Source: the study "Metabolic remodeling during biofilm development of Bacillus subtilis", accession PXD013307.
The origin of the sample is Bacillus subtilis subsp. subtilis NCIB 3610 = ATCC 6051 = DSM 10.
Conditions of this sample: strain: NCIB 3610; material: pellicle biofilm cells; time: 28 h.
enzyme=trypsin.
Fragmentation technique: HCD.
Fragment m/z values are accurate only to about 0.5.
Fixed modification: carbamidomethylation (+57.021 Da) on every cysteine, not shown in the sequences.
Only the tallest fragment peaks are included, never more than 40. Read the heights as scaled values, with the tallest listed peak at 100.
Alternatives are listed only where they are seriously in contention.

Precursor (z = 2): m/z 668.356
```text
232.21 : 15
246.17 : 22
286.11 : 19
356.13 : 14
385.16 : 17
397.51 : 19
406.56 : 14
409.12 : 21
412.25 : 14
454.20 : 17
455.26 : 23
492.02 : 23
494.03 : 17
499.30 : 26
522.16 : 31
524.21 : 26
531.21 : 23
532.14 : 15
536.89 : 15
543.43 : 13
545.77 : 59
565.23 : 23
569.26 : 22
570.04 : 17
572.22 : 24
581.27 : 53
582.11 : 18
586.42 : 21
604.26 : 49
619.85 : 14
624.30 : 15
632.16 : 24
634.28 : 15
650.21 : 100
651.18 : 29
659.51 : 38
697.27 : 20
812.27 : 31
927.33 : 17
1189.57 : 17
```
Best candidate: ARQVNKDDYVK
Estimated confidence: 99%
Monoisotopic mass: 1334.6943 Da
Matched intensity: 31%
Protein's organism: Bacillus subtilis
Neutral mass: 1334.697 Da
Peak annotations: 545.77 -> b9²⁺ or y9-H2O²⁺, 659.51 -> p-H2O²⁺, 812.27 -> b7, 524.21 -> y4, 455.26 -> b4, 246.17 -> y2, 569.26 -> b5, 409.12 -> y3, 697.27 -> b6, 927.33 -> b8, 1189.57 -> b10, 356.13 -> b3